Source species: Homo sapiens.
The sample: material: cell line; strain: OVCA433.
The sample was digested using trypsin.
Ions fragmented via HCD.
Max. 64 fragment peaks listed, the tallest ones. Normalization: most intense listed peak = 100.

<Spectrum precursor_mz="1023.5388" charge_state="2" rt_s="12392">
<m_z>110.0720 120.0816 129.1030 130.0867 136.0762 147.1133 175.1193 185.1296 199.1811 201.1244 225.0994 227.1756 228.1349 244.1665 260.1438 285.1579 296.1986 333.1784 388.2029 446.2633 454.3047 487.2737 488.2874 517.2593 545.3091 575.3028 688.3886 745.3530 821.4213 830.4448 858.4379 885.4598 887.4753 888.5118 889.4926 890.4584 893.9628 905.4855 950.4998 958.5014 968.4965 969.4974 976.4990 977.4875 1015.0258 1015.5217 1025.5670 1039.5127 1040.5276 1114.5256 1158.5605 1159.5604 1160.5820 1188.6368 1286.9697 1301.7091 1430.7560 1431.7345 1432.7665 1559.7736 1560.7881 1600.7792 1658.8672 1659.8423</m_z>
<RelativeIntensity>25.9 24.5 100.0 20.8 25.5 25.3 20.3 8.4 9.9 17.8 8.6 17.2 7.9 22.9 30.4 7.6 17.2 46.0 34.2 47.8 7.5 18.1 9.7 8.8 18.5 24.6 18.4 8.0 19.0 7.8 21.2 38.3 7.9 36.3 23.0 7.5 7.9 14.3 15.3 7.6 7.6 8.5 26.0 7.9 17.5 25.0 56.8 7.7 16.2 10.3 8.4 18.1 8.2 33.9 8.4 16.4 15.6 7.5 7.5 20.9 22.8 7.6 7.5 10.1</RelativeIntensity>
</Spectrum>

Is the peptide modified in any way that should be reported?
No, there is none to report.

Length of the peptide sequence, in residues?
Residue count: 17.

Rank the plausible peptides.
1. MKQVEELYHSLLELGEK (99%)

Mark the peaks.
{"y1": 147.1133, "y3": 333.1784, "y4": 446.2633, "y5": 575.3028, "y6": 688.3886, "y8": 888.5118, "y9": 1025.5670, "y10": 1188.6368, "y11": 1301.7091, "y12": 1430.7560, "y13": 1559.7736, "y14": 1658.8672, "y15^2": 893.9628, "b2": 260.1438, "b3": 388.2029, "b4": 487.2737, "b6": 745.3530, "b7": 858.4379, "b9": 1158.5605, "b13": 1600.7792, "y1-H2O": 129.1030, "y1-NH3": 130.0867, "y14-NH3^2": 821.4213, "y15-NH3^2": 885.4598, "a7": 830.4448, "precursor-NH3^2": 1015.0258, "internal-LL-CO": 199.1811, "internal-SL": 201.1244, "internal-HS": 225.0994, "internal-LL": 227.1756, "internal-QV": 228.1349, "Imm-H": 110.0720, "Imm-Y": 136.0762, "precursor-NH3^2 13C": 1015.5217, "y13 13C": 1560.7881}

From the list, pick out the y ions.
y1, y3, y4, y5, y6, y8, y9, y10, y11, y12, y13, y14 and y15.